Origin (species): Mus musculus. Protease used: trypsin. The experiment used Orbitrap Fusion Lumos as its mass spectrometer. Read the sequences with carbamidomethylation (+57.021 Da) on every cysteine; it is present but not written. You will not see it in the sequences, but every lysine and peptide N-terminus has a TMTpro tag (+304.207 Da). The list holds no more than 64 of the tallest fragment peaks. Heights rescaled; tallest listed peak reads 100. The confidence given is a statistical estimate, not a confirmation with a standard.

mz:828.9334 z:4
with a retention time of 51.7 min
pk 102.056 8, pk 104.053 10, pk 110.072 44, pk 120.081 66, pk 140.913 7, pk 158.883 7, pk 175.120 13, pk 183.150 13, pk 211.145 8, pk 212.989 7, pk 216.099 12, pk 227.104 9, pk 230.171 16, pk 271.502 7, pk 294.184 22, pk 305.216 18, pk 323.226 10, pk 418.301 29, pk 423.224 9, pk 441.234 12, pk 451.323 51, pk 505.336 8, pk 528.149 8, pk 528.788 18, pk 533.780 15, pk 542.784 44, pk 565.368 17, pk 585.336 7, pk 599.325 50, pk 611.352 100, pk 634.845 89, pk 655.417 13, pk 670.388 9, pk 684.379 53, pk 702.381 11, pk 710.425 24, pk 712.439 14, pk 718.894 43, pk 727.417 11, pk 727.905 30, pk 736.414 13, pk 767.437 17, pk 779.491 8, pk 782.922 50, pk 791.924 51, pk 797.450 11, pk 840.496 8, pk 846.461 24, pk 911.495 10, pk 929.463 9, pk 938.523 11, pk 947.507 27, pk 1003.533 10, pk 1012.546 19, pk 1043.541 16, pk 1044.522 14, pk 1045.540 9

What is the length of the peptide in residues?
24 residues long.

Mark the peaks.
* 451.323 = y(1) +K
* 611.352 = y(2) +C
* 710.425 = y(3) +V
* 797.450 = y(4) +S
* 911.495 = y(5) +N
* 1012.546 = y(6) +T
* 418.301 = b(1) +I
* 505.336 = b(2) +S
* 846.461 = b(5) +PED
* 947.507 = b(6) +T
* 542.784 = b(7)(2+) +H
* 599.325 = b(8)(2+) +L
* 634.845 = b(9)(2+) +A
* 684.379 = b(10)(2+) +V
* 727.905 = b(11)(2+) +S
* 791.924 = b(12)(2+) +Q
* 533.780 = b(7)-H2O(2+)
* 718.894 = b(11)-H2O(2+)
* 782.922 = b(12)-H2O(2+)
* 938.523 = b(15)-H2O(2+)
* 1003.533 = b(16)-NH3(2+)
* 183.150 = internal PL-CO
* 211.145 = internal PL
* 216.099 = internal SQ
* 227.104 = internal PE
* 441.234 = internal PLTE
* 102.056 = imm E
* 104.053 = imm M
* 110.072 = imm H
* 120.081 = imm F
* 305.216 = tag ion

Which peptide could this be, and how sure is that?
ISPEDTHLAVSQPLTEMFTNSVCK, 99%